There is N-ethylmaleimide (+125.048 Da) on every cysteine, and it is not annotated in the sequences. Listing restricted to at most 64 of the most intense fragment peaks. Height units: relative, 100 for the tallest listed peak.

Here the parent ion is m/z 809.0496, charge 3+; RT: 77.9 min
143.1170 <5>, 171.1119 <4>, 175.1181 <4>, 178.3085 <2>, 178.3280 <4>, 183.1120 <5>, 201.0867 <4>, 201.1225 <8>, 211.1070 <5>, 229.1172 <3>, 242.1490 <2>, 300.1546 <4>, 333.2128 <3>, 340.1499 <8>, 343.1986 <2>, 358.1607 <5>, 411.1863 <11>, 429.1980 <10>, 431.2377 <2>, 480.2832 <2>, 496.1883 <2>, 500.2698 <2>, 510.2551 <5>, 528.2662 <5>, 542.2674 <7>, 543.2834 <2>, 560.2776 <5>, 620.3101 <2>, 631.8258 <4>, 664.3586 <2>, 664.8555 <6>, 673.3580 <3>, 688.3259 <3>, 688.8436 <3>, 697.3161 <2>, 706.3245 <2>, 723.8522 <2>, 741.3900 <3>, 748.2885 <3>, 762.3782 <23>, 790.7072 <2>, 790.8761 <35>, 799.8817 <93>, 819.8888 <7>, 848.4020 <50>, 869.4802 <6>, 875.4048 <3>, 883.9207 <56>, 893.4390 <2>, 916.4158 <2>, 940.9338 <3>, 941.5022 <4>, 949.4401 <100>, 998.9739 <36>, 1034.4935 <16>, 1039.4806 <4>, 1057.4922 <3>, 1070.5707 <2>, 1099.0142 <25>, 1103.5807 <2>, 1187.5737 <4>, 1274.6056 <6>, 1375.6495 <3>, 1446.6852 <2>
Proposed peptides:
1. EVEAVMAGDFNPFNQRPFSNR (0.99)
Modified residues: none
Explained intensity: 64%
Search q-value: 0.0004
Observed mass: 2424.127 Da
Residues the ladder does not order: E1-V2, P12-R16, P17-N20
Peak annotations:
143.1170 <5> [internal AV-CO], 171.1119 <4> [internal AV], 175.1181 <4> [y1], 178.3085 <2> [n/a], 178.3280 <4> [n/a], 183.1120 <5> [n/a], 201.0867 <4> [internal EA], 201.1225 <8> [a2], 211.1070 <5> [b2-H2O], 229.1172 <3> [b2], 242.1490 <2> [n/a], 300.1546 <4> [internal VEA], 333.2128 <3> [n/a], 340.1499 <8> [b3-H2O], 343.1986 <2> [n/a], 358.1607 <5> [b3], 411.1863 <11> [b4-H2O], 429.1980 <10> [b4], 431.2377 <2> [n/a], 480.2832 <2> [n/a], 496.1883 <2> [n/a], 500.2698 <2> [a5], 510.2551 <5> [b5-H2O], 528.2662 <5> [b5], 542.2674 <7> [n/a], 543.2834 <2> [n/a], 560.2776 <5> [n/a], 620.3101 <2> [y5], 631.8258 <4> [y10²⁺], 664.3586 <2> [n/a], 664.8555 <6> [n/a], 673.3580 <3> [n/a], 688.3259 <3> [n/a], 688.8436 <3> [y11²⁺], 697.3161 <2> [n/a], 706.3245 <2> [n/a], 723.8522 <2> [n/a], 741.3900 <3> [n/a], 748.2885 <3> [n/a], 762.3782 <23> [y12²⁺], 790.7072 <2> [n/a], 790.8761 <35> [n/a], 799.8817 <93> [n/a], 819.8888 <7> [y13²⁺], 848.4020 <50> [y14²⁺], 869.4802 <6> [n/a], 875.4048 <3> [y15-NH3²⁺], 883.9207 <56> [y15²⁺], 893.4390 <2> [n/a], 916.4158 <2> [n/a], 940.9338 <3> [y16-NH3²⁺], 941.5022 <4> [n/a], 949.4401 <100> [y16²⁺], 998.9739 <36> [y17²⁺], 1034.4935 <16> [y18²⁺], 1039.4806 <4> [n/a], 1057.4922 <3> [n/a], 1070.5707 <2> [n/a], 1099.0142 <25> [y19²⁺], 1103.5807 <2> [n/a], 1187.5737 <4> [n/a], 1274.6056 <6> [n/a], 1375.6495 <3> [n/a], 1446.6852 <2> [n/a]

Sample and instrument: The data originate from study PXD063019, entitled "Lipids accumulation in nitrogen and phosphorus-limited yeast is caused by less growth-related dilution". Species in the dataset: Yarrowia lipolytica and Rhodotorula toruloides. The sample: strain: IFO0880; material: cells; method: label-free data-dependent acquisition, Orbitrap Fusion Lumos. The digesting enzyme was trypsin. Peptides were fragmented with HCD.